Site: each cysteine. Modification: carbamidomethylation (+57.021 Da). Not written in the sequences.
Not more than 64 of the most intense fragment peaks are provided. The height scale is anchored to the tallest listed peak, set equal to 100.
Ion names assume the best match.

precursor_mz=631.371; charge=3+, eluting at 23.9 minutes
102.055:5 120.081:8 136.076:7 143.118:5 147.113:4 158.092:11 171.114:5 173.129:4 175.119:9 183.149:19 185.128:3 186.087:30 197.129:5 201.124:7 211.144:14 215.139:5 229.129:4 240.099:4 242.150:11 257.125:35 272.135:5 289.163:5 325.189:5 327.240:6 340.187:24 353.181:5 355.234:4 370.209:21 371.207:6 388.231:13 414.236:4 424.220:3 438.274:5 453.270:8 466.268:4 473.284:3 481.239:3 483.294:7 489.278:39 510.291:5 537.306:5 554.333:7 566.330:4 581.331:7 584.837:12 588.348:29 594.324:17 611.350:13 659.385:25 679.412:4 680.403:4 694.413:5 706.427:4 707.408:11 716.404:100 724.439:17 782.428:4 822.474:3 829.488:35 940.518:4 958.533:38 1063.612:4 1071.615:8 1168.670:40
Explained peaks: 175.119 [y(1)], 289.163 [y(2)], 388.231 [y(3)], 489.278 [y(4)], 588.348 [y(5)], 659.385 [y(6)], 716.404 [y(7)], 829.488 [y(8)], 958.533 [y(9)], 1071.615 [y(10)], 1168.670 [y(11)], 584.837 [y(11)(2+)], 186.087 [b(2)], 257.125 [b(3)], 370.209 [b(4)], 483.294 [b(5)], 554.333 [b(6)], 611.350 [b(7)], 724.439 [b(8)], 1063.612 [b(11)], 272.135 [y(2)-17], 371.207 [y(3)-17], 940.518 [y(9)-18], 240.099 [b(3)-17], 353.181 [b(4)-17], 466.268 [b(5)-17], 537.306 [b(6)-17], 594.324 [b(7)-17], 706.427 [b(8)-18], 707.408 [b(8)-17], 158.092 [a(2)], 229.129 [a(3)], 143.118 [GL-28 internal], 171.114 [GL internal], 173.129 [VT-28 internal], 183.149 [LP-28 internal], 185.128 [AL internal], 201.124 [VT internal], 211.144 [LP internal], 242.150 [LAG internal], 340.187 [PIE internal], 355.234 [LLAG internal], 414.236 [VTVN internal], 453.270 [LPIE internal], 510.291 [PIEIG internal], 581.331 [PIEIGA internal], 102.055 [Imm-E]
Candidate: NAALLAGLPIEIGAVTVNR (confidence 99%)
Modified residues: none | Chemical formula: C84H146N24O25 | Monoisotopic mass: 1891.0891 Da | Precursor neutral mass: 1891.091 Da | Stretches of unproven order: N1-A2

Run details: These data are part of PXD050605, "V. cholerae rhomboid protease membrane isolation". The biological source of the sample is Vibrio cholerae O1 biovar El Tor str. N16961. The sample: strain: N16961; material: membrane fraction; fraction: gel band 10. Protein digestion was performed with trypsin. The data come from Orbitrap Fusion Lumos.